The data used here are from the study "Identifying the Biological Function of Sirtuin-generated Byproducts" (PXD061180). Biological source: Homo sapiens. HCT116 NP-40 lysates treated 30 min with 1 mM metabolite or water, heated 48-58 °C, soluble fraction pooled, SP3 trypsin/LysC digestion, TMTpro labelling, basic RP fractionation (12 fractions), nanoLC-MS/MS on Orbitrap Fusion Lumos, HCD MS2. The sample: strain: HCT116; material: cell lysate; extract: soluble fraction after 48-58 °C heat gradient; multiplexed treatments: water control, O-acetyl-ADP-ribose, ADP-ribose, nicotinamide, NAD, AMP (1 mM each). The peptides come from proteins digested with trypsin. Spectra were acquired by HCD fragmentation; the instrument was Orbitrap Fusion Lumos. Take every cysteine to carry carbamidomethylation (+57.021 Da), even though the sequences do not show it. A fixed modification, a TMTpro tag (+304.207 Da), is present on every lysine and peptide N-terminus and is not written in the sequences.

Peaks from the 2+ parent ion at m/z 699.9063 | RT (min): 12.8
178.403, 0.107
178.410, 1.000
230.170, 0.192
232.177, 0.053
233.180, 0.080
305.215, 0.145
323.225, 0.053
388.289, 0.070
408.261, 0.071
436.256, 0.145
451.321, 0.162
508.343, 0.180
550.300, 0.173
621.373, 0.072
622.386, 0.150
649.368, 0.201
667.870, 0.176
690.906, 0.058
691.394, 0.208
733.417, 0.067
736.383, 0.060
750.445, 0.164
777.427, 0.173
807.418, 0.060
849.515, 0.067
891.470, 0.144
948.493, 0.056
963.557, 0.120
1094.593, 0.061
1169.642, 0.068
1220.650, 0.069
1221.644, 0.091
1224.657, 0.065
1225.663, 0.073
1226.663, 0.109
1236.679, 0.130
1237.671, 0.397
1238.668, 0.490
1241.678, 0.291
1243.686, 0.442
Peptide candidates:
- MNVQNGK	near certain, 99%
Modified residues: only the fixed ones | Chemical formula: C47[13C]14H105N13[15N]4O17S | Precursor mass error: +2.5 ppm | Share of listed intensity explained: 36% | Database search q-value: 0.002 | From protein: Amyloid-beta precursor protein (APP, P05067) | Organism: Homo sapiens | Cleavage: one end was not made by the enzyme | Order taken from the database: none
Ions assigned:
691.394	p-NH3++
649.368	b3
508.343	y2
777.427	b4
550.300	b2
750.445	y4
451.321	y1
622.386	y3
305.215	cleaved tag
436.256	b1
891.470	b5
963.557	y6
621.373	a3
408.261	a1
849.515	y5
733.417	y4-NH3
690.906	p-H2O++
948.493	b6